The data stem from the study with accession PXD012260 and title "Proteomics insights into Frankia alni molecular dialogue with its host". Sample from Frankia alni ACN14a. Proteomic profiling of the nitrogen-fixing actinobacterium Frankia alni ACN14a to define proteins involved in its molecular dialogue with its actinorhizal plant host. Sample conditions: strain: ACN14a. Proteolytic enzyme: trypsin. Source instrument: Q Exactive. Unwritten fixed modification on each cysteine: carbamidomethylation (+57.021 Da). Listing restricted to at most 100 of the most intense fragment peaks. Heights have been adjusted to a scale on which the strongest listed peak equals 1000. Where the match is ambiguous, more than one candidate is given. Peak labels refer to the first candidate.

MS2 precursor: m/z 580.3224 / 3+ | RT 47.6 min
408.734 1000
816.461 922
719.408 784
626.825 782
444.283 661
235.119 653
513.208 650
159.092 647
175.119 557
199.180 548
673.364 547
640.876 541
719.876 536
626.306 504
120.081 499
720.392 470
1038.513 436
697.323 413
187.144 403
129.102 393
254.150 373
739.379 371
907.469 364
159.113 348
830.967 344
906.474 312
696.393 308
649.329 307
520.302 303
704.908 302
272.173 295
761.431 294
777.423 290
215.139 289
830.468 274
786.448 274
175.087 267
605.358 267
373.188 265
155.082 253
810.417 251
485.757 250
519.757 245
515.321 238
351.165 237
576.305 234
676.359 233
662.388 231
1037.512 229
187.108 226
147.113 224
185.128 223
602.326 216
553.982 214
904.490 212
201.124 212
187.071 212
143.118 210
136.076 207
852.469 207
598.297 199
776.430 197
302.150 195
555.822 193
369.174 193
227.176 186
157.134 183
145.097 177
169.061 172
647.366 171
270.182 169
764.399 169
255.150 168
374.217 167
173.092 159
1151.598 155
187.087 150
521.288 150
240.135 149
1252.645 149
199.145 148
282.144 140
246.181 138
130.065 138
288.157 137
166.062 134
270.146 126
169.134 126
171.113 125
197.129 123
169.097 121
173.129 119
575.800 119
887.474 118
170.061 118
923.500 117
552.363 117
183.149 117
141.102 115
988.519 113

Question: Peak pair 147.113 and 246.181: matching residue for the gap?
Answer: A gap of 99.068 fits valine (V), residue mass 99.068.

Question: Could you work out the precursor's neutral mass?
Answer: (m/z − 1.00728) × 3 = 1737.945 Da.

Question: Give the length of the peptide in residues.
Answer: The peptide has 16 residues.

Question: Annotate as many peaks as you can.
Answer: 147.11 y1; 246.18 y2; 444.28 y4; 515.32 y5; 662.39 y6; 719.41 y7; 816.46 y8; 408.73 y8(2+); 227.18 b2; 739.38 b6; 852.47 b7; 923.50 b8; 129.10 y1-18; 199.18 a2; 270.15 internal APT; 302.15 internal PGF; 373.19 internal APGF; 513.21 internal PHYD; 120.08 imm. F; 136.08 imm. Y

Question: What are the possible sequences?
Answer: LIPHYDIAPGFAPTVK
Confidence: 0.99
Likely interfering peptide: EGISVTLMEKETFPR (3+, m/z 579.63): 175.12 y1; 187.07 b2; 272.17 y2; 649.33 y5; 777.42 y6; 906.47 y7; 1037.51 y8